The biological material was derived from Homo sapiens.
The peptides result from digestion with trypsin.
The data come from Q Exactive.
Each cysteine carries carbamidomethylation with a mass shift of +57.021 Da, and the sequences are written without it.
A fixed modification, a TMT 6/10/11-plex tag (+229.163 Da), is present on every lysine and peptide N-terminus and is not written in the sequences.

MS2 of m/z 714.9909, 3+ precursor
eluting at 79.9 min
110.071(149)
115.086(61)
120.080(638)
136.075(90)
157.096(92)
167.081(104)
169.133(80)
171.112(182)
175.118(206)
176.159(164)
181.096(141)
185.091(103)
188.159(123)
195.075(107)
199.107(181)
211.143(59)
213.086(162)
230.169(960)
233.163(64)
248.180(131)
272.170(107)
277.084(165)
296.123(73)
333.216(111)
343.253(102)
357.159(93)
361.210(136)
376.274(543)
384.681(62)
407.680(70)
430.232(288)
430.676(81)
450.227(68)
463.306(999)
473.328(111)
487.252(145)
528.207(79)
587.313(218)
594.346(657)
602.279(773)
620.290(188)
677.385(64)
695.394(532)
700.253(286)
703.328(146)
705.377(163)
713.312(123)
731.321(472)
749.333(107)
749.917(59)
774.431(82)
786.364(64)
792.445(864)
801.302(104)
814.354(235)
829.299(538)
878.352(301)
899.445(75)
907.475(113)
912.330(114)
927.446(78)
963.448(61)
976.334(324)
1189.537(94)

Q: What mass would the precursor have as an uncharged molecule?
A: Computed: 2141.951 Da. Method: (m/z − 1.00728) × 3.

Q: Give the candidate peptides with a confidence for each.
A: MS[Phospho]GDEM[Oxidation]IFDPTMSK [99%]

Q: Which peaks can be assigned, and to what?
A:
120.080,Imm-F
171.112,PT-CO internal
181.096,PT-H2O internal
185.091,DP-CO internal
199.107,PT internal
213.086,DP internal
230.169,whole tag
277.084,EM[Oxidation] internal
333.216,a1
361.210,b1
376.274,y1
430.232,b2-H3PO4
463.306,y2
487.252,b3-H3PO4
528.207,b2
594.346,y3
602.279,b4-H3PO4
677.385,y4-H2O
695.394,y4
700.253,b4
731.321,b5-H3PO4
774.431,y5-H2O
792.445,y5
801.302,a5
829.299,b5
878.352,b6-H3PO4
907.475,y6
912.330,b6-CH4SO
976.334,b6

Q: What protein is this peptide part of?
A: Eukaryotic translation initiation factor 2 subunit 2 (EIF2S2, P20042), residues 1 to 14.

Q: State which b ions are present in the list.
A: b1, b2, b4, b5 and b6.

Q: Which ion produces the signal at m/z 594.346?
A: The peak at m/z 594.346 is assigned to y3, which represents the last 3 residues (MSK), charge 1+.